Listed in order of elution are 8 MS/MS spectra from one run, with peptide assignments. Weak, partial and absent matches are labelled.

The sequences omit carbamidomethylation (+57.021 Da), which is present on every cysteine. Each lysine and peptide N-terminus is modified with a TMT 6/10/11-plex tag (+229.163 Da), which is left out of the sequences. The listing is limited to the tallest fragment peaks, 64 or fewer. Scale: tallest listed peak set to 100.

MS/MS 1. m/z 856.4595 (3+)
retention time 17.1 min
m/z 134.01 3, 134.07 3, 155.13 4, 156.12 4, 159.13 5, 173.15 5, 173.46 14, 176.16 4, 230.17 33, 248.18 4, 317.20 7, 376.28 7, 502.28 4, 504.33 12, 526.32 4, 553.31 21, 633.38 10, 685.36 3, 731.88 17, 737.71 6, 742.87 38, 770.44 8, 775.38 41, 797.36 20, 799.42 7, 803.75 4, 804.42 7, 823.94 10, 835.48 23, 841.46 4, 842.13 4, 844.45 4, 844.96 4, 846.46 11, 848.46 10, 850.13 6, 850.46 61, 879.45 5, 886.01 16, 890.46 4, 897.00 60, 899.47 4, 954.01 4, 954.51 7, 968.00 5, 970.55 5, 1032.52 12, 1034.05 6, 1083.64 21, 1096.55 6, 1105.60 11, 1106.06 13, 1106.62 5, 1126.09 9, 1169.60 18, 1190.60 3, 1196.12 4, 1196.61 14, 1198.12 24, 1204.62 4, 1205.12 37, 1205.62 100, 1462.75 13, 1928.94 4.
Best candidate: unidentified

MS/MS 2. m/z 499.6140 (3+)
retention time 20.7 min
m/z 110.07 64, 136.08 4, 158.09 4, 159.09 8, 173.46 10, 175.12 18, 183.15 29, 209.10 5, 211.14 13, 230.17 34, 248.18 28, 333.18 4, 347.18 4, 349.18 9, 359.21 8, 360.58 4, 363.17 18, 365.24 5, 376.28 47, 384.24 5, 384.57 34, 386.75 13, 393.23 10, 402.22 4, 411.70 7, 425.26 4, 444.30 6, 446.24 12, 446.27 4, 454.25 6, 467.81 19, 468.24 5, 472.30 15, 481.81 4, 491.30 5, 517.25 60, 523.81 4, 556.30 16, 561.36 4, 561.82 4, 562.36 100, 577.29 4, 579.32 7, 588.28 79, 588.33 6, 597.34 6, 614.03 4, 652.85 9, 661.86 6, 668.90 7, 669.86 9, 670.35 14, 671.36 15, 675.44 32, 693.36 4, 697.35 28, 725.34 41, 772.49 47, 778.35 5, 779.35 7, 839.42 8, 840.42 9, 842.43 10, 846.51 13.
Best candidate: GDDAHPLWK
Estimated confidence: 0.99
Fragment assignments: 376.28 -> y(1) | 562.36 -> y(2) | 675.44 -> y(3) | 772.49 -> y(4) | 386.75 -> y(4) 2+ | 402.22 -> b(2) | 517.25 -> b(3) | 588.28 -> b(4) | 725.34 -> b(5) | 363.17 -> b(5) 2+ | 411.70 -> b(6) 2+ | 468.24 -> b(7) 2+ | 697.35 -> a(5) | 183.15 -> int. PL-CO | 209.10 -> int. AH | 211.14 -> int. PL | 110.07 -> H immonium | 159.09 -> W immonium | 230.17 -> whole tag

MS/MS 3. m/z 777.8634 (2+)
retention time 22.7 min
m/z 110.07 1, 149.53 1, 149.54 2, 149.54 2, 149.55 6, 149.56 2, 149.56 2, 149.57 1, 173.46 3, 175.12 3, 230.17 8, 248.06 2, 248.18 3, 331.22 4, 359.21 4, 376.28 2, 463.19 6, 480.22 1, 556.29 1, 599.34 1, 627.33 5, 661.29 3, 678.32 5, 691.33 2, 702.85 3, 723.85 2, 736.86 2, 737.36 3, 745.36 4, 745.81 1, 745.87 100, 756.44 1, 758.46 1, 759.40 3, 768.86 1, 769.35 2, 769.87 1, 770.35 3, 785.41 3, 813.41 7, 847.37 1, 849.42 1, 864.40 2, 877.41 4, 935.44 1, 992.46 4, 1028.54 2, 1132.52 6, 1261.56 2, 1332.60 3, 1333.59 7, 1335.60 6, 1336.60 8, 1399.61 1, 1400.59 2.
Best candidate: EGM[Oxidation]GAWPTW[Dioxidation]SR
Estimated confidence: 0.90
Fragment assignments: 175.12 -> y(1) | 480.22 -> y(3) | 678.32 -> y(5) | 864.40 -> y(6) | 935.44 -> y(7) | 992.46 -> y(8) | 359.21 -> b(1) | 691.33 -> b(5) | 877.41 -> b(6) | 463.19 -> y(3)-NH3 | 661.29 -> y(5)-NH3 | 847.37 -> y(6)-NH3 | 1132.52 -> y(10)-CH4SO | 556.29 -> b(4)-CH4SO | 627.33 -> b(5)-CH4SO | 813.41 -> b(6)-CH4SO | 331.22 -> a(1) | 849.42 -> a(6) | 745.87 -> p-CH4SO 2+ | 768.86 -> p-H2O 2+ | 769.35 -> p-NH3 2+ | 230.17 -> whole tag

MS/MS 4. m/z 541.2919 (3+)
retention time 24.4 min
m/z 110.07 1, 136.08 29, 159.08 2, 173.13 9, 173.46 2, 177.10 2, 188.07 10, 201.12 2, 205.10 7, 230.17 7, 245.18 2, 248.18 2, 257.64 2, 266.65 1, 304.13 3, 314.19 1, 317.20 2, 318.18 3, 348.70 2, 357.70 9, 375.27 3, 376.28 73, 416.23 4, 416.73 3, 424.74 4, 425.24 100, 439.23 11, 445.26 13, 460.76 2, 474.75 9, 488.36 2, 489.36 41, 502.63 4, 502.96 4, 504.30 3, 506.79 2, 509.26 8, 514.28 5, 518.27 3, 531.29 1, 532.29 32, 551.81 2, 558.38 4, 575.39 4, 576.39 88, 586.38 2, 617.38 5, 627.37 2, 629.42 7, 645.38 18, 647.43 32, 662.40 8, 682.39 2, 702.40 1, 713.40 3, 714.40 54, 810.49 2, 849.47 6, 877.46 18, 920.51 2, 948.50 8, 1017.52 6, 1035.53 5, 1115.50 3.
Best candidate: SQSLS[Phospho]YASLK
Estimated confidence: 0.99
Fragment assignments: 376.28 -> y(1) | 489.36 -> y(2) | 245.18 -> y(2) 2+ | 576.39 -> y(3) | 647.43 -> y(4) | 810.49 -> y(5) | 317.20 -> b(1) | 445.26 -> b(2) | 532.29 -> b(3) | 645.38 -> b(4) | 558.38 -> y(3)-H2O | 629.42 -> y(4)-H2O | 514.28 -> b(3)-H2O | 627.37 -> b(4)-H2O | 714.40 -> b(5)-H3PO4 | 877.46 -> b(6)-H3PO4 | 948.50 -> b(7)-H3PO4 | 1035.53 -> b(8)-H3PO4 | 1115.50 -> b(8)-H2O | 504.30 -> a(3) | 617.38 -> a(4) | 159.08 -> int. AS | 173.13 -> int. SL-CO | 201.12 -> int. SL | 136.08 -> Y immonium | 230.17 -> whole tag

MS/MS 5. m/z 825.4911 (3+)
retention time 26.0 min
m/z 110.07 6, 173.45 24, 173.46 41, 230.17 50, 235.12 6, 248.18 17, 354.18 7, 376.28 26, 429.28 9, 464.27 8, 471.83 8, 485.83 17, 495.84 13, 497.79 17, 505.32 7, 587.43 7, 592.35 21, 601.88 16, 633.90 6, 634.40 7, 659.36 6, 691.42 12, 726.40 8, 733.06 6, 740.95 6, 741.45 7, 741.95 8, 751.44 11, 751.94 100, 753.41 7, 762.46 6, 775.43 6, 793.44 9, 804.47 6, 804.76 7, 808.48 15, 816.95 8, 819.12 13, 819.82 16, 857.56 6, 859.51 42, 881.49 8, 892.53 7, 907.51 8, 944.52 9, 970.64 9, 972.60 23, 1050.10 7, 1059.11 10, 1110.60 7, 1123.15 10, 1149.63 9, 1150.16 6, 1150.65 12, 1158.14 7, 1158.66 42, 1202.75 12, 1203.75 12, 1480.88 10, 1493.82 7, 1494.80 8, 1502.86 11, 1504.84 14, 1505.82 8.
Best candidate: KGVNLPGAAVDLPAVSEK + a sodium ion in place of a proton (+21.982 Da) (site open)
Estimated confidence: 0.90
Fragment assignments: 376.28 -> y(1) | 505.32 -> y(2) | 592.35 -> y(3) | 691.42 -> y(4) | 762.46 -> y(5) | 859.51 -> y(6) | 972.60 -> y(7) | 944.52 -> y(17) 2+ | 587.43 -> b(1) | 857.56 -> b(4) | 429.28 -> b(4) 2+ | 970.64 -> b(5) | 485.83 -> b(5) 2+ | 633.90 -> b(9) 2+ | 1502.86 -> b(11) | 751.94 -> b(11) 2+ | 808.48 -> b(12) 2+ | 892.53 -> b(14) 2+ | 1050.10 -> b(17) 2+ | 907.51 -> y(16)-NH3 2+ | 819.82 -> p-NH3 3+ | 230.17 -> whole tag | 634.40 -> b(9) 2+ 13C

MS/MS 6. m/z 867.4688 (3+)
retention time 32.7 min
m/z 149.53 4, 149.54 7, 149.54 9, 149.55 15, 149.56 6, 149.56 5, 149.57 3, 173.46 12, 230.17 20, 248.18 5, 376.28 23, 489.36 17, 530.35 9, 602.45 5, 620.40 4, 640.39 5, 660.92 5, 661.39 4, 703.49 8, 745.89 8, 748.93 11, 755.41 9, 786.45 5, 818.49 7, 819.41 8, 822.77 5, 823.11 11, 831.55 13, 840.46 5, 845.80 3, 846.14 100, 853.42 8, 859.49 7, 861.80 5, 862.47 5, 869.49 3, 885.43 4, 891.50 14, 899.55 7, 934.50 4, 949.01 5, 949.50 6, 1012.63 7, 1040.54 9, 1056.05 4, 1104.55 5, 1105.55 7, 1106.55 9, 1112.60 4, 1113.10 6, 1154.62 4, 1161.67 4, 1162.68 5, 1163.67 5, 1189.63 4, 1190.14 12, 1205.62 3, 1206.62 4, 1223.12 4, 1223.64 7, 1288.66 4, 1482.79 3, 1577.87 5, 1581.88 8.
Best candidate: unknown

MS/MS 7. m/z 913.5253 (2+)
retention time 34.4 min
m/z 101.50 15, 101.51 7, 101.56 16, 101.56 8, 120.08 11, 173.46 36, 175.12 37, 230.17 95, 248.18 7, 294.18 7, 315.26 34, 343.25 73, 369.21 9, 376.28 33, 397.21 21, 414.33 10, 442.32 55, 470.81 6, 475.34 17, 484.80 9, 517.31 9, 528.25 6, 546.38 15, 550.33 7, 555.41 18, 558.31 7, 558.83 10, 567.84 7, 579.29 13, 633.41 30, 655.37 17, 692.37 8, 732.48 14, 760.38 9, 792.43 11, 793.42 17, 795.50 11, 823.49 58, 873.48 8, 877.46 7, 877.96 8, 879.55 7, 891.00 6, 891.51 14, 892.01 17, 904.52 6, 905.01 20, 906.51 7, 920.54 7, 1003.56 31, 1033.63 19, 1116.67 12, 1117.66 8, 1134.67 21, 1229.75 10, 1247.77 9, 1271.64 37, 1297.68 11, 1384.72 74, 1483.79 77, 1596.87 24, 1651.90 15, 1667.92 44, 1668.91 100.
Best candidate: LVINGN[Ammonia-loss]PITIFQER
Estimated confidence: 0.35
Also possible: LVIN[Ammonia-loss]GNPITIFQER (prob. 0.35); another sequence or form (prob. 0.30)
Same sequence; the site is what is uncertain.
Fragment assignments (first sequence): 175.12 -> y(1) | 579.29 -> y(4) | 692.37 -> y(5) | 793.42 -> y(6) | 906.51 -> y(7) | 1003.56 -> y(8) | 1271.64 -> y(11) | 1384.72 -> y(12) | 1483.79 -> y(13) | 343.25 -> b(1) | 442.32 -> b(2) | 555.41 -> b(3) | 823.49 -> b(6) | 920.54 -> b(7) | 1033.63 -> b(8) | 1134.67 -> b(9) | 1247.77 -> b(10) | 1116.67 -> b(9)-H2O | 1229.75 -> b(10)-H2O | 315.26 -> a(1) | 414.33 -> a(2) | 795.50 -> a(6) | 904.52 -> p-H2O 2+ | 905.01 -> p-NH3 2+ | 120.08 -> F immonium | 230.17 -> whole tag

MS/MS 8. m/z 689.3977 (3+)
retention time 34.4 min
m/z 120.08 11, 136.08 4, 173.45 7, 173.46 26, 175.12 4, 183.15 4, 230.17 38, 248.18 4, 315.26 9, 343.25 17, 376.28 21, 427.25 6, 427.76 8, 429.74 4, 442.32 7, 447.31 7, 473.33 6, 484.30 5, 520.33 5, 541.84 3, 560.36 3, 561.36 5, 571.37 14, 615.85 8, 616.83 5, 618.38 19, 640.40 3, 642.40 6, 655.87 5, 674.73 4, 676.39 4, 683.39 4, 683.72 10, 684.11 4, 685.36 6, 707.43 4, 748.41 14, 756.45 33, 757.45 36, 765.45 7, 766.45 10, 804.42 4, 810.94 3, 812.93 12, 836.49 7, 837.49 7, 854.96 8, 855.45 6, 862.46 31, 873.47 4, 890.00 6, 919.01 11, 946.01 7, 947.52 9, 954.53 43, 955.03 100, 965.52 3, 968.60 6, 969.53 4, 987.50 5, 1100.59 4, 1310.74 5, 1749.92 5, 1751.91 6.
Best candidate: IVEANPLLEAFGNAK with a sodium ion in place of a proton (+21.982 Da); the site is not settled
Estimated confidence: 0.90
Fragment assignments: 376.28 -> y(1) | 447.31 -> y(2) | 561.36 -> y(3) | 618.38 -> y(4) | 765.45 -> y(5) | 836.49 -> y(6) | 987.50 -> y(7) | 1100.59 -> y(8) | 1310.74 -> y(10) | 655.87 -> y(10) 2+ | 748.41 -> y(12) 2+ | 812.93 -> y(13) 2+ | 862.46 -> y(14) 2+ | 343.25 -> b(1) | 442.32 -> b(2) | 571.37 -> b(3) | 642.40 -> b(4) | 756.45 -> b(5) | 804.42 -> y(13)-NH3 2+ | 315.26 -> a(1) | 683.39 -> p-H2O 3+ | 683.72 -> p-NH3 3+ | 120.08 -> F immonium | 230.17 -> whole tag | 837.49 -> y(6) 13C

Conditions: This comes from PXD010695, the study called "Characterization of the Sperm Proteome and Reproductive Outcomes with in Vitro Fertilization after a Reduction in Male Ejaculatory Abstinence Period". Origin (species): Homo sapiens. The proteins had been digested by trypsin. The measurements used Orbitrap Fusion as the mass spectrometer and HCD for fragmentation.